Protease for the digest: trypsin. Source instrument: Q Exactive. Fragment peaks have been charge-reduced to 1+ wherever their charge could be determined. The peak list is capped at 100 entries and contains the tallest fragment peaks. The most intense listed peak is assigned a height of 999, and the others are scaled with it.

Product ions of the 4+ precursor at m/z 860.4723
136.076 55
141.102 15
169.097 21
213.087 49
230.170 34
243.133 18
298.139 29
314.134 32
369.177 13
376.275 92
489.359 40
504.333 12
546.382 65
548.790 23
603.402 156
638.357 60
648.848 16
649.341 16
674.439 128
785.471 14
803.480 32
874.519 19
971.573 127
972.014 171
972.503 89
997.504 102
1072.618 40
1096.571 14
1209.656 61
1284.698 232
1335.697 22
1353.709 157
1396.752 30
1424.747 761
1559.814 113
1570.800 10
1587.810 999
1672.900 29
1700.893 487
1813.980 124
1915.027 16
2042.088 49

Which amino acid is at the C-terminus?
Lysine, i.e. K.

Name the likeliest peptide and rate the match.
(+229.16)-HRDFPDVISGAYIIEVIPDTPAEAGGLK(+229.16)
Estimated probability: 99%
Lower-ranked matches: none in contention

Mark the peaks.
imm. Y	136.076
internal PA-CO	141.102
internal PA	169.097
internal PD	213.087
whole tag	230.170
internal IE	243.133
internal PAE	298.139
internal PDT	314.134
internal PAEA	369.177
y(1)	376.275
y(2)	489.359
y(3)	546.382
b(7) 2+	548.790
y(4)	603.402
b(3)	638.357
b(9) 2+	648.848
y(5)	674.439
y(6)-H2O	785.471
y(6)	803.480
y(7)	874.519
y(8)	971.573
b(15) 2+	972.014
b(6)	997.504
y(9)	1072.618
b(7)	1096.571
b(8)	1209.656
y(11)	1284.698
b(10)-H2O	1335.697
b(10)	1353.709
a(11)	1396.752
b(11)	1424.747
a(12)	1559.814
b(12)	1587.810
a(13)	1672.900
b(13)	1700.893
b(14)	1813.980
b(16)	2042.088